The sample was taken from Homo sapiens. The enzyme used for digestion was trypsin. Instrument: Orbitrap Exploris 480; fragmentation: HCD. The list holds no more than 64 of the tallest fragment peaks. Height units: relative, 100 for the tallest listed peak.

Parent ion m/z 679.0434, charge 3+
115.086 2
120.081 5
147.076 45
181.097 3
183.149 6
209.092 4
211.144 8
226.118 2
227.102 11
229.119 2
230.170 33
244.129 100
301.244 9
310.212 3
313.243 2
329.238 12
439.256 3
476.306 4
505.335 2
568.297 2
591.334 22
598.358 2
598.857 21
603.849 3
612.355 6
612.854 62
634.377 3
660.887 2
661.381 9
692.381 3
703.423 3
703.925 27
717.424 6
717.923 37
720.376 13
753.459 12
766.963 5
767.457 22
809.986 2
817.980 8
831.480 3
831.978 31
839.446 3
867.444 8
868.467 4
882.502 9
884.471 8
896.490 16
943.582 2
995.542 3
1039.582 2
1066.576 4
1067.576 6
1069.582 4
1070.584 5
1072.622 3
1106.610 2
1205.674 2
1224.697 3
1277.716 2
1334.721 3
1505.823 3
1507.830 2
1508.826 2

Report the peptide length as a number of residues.
13 residues.

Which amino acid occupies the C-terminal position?
Residue: glutamine (Q).

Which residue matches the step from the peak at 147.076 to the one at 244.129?
For a gap of 97.053, the match is proline (P), with residue mass 97.053.

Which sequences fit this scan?
[+229.1629]-VFDEFK[+229.1629]PLVEEPQ - almost certain

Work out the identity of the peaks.
y1 = 147.076; y2 = 244.129; b1 = 329.238; b2 = 476.306; b3 = 591.334; b4 = 720.376; b5 = 867.444; b6 = 1224.697; b6++ = 612.854; b7++ = 661.381; b8++ = 717.923; b9++ = 767.457; b10++ = 831.978; y2-H2O = 226.118; y2-NH3 = 227.102; b6-H2O++ = 603.849; a1 = 301.244; a4 = 692.381; a5 = 839.446; int(PL-CO) = 183.149; int(PL) = 211.144; int(VE) = 229.119; int(PLV) = 310.212; int(PLVE) = 439.256; int(FK[+229.1629]) = 505.335; int(PLVEE) = 568.297; int(EFK[+229.1629]) = 634.377; imm(F) = 120.081; cleaved tag = 230.170

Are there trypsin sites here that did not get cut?
There are none.

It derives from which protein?
Albumin (ALB, P02768), residues 397 to 409.

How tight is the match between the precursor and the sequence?
Since the calculated m/z is 679.0433, the error works out to +0.2 ppm.